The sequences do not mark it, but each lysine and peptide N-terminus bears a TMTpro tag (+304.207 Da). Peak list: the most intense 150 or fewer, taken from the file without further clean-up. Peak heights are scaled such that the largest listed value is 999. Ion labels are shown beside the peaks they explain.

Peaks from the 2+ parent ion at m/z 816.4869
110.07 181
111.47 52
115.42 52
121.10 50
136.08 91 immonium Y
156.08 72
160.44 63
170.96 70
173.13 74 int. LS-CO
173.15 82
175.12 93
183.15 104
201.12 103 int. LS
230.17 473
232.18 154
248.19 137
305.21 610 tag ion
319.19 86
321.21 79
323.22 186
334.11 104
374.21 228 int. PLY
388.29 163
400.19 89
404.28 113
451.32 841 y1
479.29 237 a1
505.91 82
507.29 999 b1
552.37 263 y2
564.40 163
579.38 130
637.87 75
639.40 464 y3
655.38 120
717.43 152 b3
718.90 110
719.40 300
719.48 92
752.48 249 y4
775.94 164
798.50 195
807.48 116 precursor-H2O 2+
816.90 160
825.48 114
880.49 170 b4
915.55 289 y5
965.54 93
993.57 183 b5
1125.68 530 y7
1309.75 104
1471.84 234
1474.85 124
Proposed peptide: W[Oxidation]PLYLSTK
Confidence: 0.90
Competing matches: none close
PTMs: oxidation on W1 | Calculated monoisotopic mass: 1630.9580 Da | Error: +0.8 ppm | Matched intensity: 55% | Backbone bonds with an ion: 6 of 7 | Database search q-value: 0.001

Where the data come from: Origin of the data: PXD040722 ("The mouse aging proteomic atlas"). Sample origin: Mus musculus. Experimental condition: strain: C57BL/6J; genotype: wild type; mixed in run: ages 6, 15, 24 and 30 months. Digestion protease: trypsin. The instrument in this experiment was Orbitrap Fusion Lumos.